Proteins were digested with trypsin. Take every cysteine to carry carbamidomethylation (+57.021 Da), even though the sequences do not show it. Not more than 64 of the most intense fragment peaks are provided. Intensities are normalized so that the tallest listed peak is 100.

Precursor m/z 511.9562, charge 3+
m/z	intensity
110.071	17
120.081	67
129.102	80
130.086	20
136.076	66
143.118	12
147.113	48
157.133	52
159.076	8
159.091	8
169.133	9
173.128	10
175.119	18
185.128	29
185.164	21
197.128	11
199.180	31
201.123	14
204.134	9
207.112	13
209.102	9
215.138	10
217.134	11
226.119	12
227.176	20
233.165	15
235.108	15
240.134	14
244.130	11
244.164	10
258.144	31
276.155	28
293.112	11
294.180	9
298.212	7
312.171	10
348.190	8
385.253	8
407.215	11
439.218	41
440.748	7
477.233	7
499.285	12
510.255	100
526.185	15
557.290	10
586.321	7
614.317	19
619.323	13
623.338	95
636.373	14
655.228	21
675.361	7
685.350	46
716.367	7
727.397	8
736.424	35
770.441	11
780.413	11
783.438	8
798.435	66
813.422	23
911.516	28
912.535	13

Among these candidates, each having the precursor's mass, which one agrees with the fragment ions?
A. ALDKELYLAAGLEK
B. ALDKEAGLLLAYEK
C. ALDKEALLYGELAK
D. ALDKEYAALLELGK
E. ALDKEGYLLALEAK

Option B: ALDKEAGLLLAYEK.

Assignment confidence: high
Annotated peaks: y1 +K at 147.113 | y2 +E at 276.155 | y3 +Y at 439.218 | y4 +A at 510.255 | y5 +L at 623.338 | y5^2 at 312.171 | y6 +L at 736.424 | b2 +AL at 185.128 | b5 +DKE at 557.290 | b7 +AG at 685.350 | b8 +L at 798.435 | b9 +L at 911.516 | y1-18 at 129.102 | y1-17 at 130.086 | y2-18 at 258.144 | a2 at 157.133 | a8 at 770.441 | int(LL-28) at 199.180 | int(AY-28) at 207.112 | int(LL) at 227.176 | int(AY) at 235.108 | int(DK) at 244.130 | int(YE) at 293.112 | int(LLA) at 298.212 | int(LAY) at 348.190 | int(LAYE) at 477.233 | immonium Y at 136.076